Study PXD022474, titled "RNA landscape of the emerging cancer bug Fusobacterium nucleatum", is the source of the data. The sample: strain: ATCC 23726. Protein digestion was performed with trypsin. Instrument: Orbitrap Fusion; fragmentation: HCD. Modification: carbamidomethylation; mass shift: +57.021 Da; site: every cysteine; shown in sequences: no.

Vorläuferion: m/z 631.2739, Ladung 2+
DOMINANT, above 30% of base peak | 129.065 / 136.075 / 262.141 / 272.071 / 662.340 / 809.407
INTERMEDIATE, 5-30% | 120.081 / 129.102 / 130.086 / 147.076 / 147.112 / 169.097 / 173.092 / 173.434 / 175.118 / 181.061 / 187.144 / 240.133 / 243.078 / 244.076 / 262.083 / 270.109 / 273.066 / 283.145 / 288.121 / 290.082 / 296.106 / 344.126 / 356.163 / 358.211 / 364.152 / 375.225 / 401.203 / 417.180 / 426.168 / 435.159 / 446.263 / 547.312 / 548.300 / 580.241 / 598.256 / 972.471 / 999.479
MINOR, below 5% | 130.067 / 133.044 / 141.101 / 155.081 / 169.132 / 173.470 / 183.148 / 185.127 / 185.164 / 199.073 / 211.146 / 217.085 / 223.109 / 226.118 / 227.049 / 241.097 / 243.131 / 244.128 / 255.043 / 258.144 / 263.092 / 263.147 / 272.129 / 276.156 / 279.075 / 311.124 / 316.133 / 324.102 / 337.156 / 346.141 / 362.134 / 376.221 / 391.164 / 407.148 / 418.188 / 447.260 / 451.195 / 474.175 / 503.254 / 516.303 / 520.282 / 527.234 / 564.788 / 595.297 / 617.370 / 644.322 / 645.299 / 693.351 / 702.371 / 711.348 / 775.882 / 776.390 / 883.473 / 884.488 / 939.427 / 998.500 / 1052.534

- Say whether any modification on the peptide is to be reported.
  Nope.

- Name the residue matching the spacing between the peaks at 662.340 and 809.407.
  A residue mass of 147.068, that of phenylalanine (F), matches the observed gap of 147.067.

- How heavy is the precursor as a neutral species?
  It comes to 1260.533 Da, via (m/z − 1.00728) × 2.

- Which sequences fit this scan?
  #1 ECYFDTAIDK [secure, 99%]

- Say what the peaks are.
  147.112 = y1; 262.141 = y2; 375.225 = y3; 446.263 = y4; 547.312 = y5; 662.340 = y6; 809.407 = y7; 972.471 = y8; 290.082 = b2; 129.102 = y1-H2O; 130.086 = y1-NH3; 244.128 = y2-H2O; 644.322 = y6-H2O; 272.071 = b2-H2O; 155.081 = int(TA-H2O); 173.092 = int(TA); 199.073 = int(DT-H2O); 217.085 = int(DT); 270.109 = int(DTA-H2O); 288.121 = int(DTA); 296.106 = int(CY-CO); 324.102 = int(CY); 346.141 = int(FDT-H2O); 364.152 = int(FDT); 401.203 = int(DTAI); 426.168 = int(YFD); 120.081 = F immonium; 133.044 = C(cam) immonium; 136.075 = Y immonium

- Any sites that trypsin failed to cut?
  Missed sites: 0.

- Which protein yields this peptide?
  Cytosol non-specific dipeptidase (pepD, D5REV5), residues 263 to 272.

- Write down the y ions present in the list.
  y1, y2, y3, y4, y5, y6, y7 and y8.